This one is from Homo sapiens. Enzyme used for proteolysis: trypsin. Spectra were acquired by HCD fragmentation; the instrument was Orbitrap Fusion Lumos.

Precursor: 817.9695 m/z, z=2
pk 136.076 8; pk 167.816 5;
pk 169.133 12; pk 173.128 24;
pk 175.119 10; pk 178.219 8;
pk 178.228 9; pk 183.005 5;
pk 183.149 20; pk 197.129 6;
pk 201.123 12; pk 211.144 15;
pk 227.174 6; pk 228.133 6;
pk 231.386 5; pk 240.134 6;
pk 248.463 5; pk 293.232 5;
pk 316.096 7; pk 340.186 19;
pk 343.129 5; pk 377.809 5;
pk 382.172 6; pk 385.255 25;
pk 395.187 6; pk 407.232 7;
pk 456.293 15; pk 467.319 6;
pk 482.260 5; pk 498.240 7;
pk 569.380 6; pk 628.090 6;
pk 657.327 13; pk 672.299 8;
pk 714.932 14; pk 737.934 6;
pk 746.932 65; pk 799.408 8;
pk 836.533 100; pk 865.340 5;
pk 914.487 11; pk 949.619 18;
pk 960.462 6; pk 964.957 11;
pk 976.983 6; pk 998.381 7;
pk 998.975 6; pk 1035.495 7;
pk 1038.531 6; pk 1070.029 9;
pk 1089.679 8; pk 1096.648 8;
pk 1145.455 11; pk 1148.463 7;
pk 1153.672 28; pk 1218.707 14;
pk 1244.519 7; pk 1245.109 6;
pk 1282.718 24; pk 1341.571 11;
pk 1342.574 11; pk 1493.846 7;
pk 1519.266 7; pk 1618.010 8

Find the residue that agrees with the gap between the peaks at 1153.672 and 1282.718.
The peaks are 129.046 apart, matching glutamine (Q) with deamidation with residue mass 129.043.

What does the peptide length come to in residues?
16 amino acid residues.

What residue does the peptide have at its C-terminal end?
R, that is, arginine.

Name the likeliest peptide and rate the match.
  AAPLQ(+0.98)GM(+15.99)LPGLLAPLR [confident, 99%]

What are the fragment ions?
836.533  y8+
746.932  y14++
1153.672  y11+
385.255  y3+
1282.718  y12+
183.149  internal PL-CO
340.186  internal PLQ(+0.98)
949.619  y9+
456.293  y4+
211.144  internal PL
714.932  y14-CH4SO++
657.327  internal PLQ(+0.98)GM(+15.99)L
175.119  y1+
799.408  b8+
1089.679  y11-CH4SO+
1096.648  y10+
227.174  internal LL
569.380  y5+
240.134  b3+
482.260  b5+

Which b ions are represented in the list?
b3, b5 and b8.

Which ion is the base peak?
m/z 836.533 is y8+: the last 8 residues (PGLLAPLR), charge 1+.

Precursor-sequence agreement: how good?
theoretical_mz=817.9686; error=+1.2 ppm.